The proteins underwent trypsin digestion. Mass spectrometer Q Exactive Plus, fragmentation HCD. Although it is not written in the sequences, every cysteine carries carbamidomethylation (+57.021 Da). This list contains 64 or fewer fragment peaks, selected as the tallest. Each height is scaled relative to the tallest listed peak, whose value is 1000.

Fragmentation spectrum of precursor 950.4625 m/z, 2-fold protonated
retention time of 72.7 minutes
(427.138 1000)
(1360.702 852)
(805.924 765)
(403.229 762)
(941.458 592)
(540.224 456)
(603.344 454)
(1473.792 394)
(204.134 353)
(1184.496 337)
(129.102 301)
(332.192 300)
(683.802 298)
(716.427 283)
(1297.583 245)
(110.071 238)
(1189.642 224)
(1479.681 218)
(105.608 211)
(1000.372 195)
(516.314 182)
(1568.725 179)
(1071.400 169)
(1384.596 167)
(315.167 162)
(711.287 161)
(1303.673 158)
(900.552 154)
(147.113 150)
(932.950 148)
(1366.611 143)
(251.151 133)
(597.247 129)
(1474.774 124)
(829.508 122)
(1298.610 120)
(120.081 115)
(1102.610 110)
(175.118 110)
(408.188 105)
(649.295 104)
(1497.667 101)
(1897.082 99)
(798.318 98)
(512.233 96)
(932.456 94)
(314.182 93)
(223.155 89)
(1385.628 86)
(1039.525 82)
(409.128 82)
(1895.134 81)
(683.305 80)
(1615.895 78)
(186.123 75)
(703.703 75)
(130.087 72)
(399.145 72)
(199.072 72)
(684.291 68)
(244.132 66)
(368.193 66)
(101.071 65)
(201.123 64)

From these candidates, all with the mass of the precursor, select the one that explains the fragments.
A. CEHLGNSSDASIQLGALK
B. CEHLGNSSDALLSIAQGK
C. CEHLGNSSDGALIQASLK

Choice B (CEHLGNSSDALLSIAQGK). Count of matched b and y ions: 16 for A, 27 for B and 14 for C.

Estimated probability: 99%
Ion assignments:
101.071  Q immonium
110.071  H immonium
129.102  y1-H2O
130.087  y1-NH3
147.113  y1
186.123  y2-H2O
201.123  internal LS
204.134  y2
223.155  internal HL-CO
251.151  internal HL
314.182  y3-H2O
315.167  y3-NH3
332.192  y3
399.145  a3
403.229  y4
409.128  b3-H2O
427.138  b3
516.314  y5
540.224  b4
597.247  b5
603.344  y6
649.295  b12(2+)
683.802  b13-H2O(2+)
684.291  b13-NH3(2+)
711.287  b6
716.427  y7
798.318  b7
805.924  y16(2+)
829.508  y8
900.552  y9
941.458  precursor-H2O(2+)
1000.372  b9
1071.400  b10
1102.610  y11
1184.496  b11
1189.642  y12
1297.583  b12
1303.673  y13
1360.702  y14
1366.611  b13-H2O
1384.596  b13
1473.792  y15
1479.681  b14-H2O
1568.725  b15